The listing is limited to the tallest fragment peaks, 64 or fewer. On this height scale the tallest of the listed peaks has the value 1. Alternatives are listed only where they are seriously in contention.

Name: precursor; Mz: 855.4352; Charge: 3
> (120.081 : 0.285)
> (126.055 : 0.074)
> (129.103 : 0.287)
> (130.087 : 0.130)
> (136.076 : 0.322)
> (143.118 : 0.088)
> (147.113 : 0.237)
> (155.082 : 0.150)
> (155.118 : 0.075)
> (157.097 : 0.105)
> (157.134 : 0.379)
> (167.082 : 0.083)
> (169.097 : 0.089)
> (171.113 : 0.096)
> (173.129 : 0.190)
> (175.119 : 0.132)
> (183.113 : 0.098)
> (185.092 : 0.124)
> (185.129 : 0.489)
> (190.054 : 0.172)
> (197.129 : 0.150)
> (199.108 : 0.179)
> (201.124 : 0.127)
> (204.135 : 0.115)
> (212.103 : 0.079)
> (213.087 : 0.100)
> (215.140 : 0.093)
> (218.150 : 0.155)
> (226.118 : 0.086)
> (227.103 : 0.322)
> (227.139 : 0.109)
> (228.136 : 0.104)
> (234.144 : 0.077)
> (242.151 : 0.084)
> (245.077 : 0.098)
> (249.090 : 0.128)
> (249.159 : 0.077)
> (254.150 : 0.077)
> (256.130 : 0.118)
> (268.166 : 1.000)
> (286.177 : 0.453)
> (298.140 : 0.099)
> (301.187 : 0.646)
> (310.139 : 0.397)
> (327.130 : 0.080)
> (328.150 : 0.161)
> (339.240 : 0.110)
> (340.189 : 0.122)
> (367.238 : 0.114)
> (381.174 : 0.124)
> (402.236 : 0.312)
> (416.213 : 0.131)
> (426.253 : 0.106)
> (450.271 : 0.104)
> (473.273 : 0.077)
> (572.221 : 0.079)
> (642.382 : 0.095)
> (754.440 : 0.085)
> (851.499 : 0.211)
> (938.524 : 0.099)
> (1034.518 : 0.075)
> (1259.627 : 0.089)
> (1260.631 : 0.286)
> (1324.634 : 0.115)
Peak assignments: 147.113 -> y1 +K, 234.144 -> y2 +S, 402.236 -> y4 +PA, 473.273 -> y5 +A, 754.440 -> y8 +PLA, 851.499 -> y9 +P, 426.253 -> y9^2, 938.524 -> y10 +S, 171.113 -> b2 +VA, 129.103 -> y1-18, 130.087 -> y1-17, 228.136 -> y5-18^2, 143.118 -> a2
Peptide call: VASSVEQLNIIEDEVSPPLAAPASK
Conf.: 90%
Modified residues: none
Elemental formula: C112H186N28O40
Calculated monoisotopic mass: 2563.3381 Da
Intensity explained: 17%
Cleavages seen: 8 of 24
Organism: Felis catus
Measured neutral mass: 2563.284 Da

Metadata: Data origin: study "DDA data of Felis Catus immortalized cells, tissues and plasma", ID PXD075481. Sample origin: Felis catus. Conditions of this sample: material: brain tissue; health: healthy. The peptides result from digestion with trypsin. Instrument: Q Exactive HF (fragmentation by HCD).